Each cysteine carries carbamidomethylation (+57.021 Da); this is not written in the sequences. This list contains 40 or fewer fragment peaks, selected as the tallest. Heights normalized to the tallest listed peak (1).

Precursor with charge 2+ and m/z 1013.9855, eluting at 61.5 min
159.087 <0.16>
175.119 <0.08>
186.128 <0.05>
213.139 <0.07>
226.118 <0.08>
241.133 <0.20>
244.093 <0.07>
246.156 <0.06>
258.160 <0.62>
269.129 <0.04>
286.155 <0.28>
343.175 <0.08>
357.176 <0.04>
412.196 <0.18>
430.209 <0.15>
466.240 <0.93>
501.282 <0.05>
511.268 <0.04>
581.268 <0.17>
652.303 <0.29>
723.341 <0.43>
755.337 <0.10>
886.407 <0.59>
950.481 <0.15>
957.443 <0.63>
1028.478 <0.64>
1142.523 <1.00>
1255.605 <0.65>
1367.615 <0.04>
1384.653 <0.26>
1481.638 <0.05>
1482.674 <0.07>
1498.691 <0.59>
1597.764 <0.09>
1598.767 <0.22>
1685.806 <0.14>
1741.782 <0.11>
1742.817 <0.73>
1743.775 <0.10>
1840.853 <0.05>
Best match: WVGSVNELNAAYAADGYAR (0.99)
Modifications: none
Calculated monoisotopic mass: 2025.9545 Da
Mass error: +1.0 ppm
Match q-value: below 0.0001
Protein: Pyruvate decarboxylase (SMACR_03488, A0A8S8ZJ11)
Neutral mass: 2025.956 Da
Order not shown by the fragments: W1-V2, G16-Y17
Ion assignments:
175.12	y1+
244.09	internal NE
246.16	y2+
258.16	a2+
286.16	b2+
343.18	b3+
357.18	internal NEL
412.20	b4-H2O+
430.21	b4+
466.24	y4+
511.27	b5-H2O+
581.27	y5+
652.30	y6+
723.34	y7+
755.34	b7-NH3+
886.41	y8+
957.44	y9+
1028.48	y10+
1142.52	y11+
1255.61	y12+
1367.62	y13-NH3+
1384.65	y13+
1498.69	y14+
1597.76	y15+

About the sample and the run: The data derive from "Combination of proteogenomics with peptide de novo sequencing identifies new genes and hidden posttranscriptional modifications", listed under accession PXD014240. Biological source: Sordaria macrospora. Experimental condition: strain: R19027 (wild type); genotype: wild type; genome: PRJNA391581; material: mycelium; time: 7 days; medium: BMM liquid medium; method: trypsin digestion, pH 8. The sample was digested using trypsin.